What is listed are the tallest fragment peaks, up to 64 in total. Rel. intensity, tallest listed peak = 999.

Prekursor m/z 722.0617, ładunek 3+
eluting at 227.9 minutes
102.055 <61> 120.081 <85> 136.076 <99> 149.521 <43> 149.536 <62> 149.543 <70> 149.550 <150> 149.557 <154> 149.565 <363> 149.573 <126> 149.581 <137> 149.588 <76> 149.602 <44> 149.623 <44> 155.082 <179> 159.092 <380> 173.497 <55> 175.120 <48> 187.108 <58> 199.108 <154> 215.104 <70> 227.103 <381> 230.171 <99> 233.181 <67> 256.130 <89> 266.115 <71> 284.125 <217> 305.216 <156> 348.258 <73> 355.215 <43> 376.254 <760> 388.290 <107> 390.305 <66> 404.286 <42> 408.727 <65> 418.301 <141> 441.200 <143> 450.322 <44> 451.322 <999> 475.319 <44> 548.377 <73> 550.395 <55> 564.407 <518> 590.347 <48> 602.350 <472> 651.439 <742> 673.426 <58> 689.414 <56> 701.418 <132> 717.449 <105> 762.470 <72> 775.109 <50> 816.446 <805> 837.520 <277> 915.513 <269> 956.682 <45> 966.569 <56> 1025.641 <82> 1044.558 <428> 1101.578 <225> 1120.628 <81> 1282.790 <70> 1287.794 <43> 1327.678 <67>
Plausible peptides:
- (+304.21)-APEVDVQ(+0.98)GPEWSLK(+304.21), 99%
Calculated monoisotopic mass: 2163.1709 Da; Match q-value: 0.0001; Neutral mass: 2163.163 Da; Residues whose order the peaks leave open: P2-E3
What each peak is: y1 (451.322), b5 (816.446), b1 (376.254), y3 (651.439), y2 (564.407), b3 (602.350), b7 (1044.558), int(PE) (227.103), Imm-W (159.092), y4 (837.520), b6 (915.513), b8 (1101.578), int(Q(+0.98)GP) (284.125), int(GP) (155.082), tag ion (305.216), int(PE-CO) (199.108), int(PEVD) (441.200), b4 (701.418), y7 (1120.628), a1 (348.258), int(VD) (215.104), b10 (1327.678), Imm-E (102.055), a4 (673.426), int(VD-CO) (187.108), y5 (966.569)

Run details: The sample under study is from Mus musculus. The enzyme used for digestion was trypsin. MS instrument: Orbitrap Fusion | fragmentation: HCD.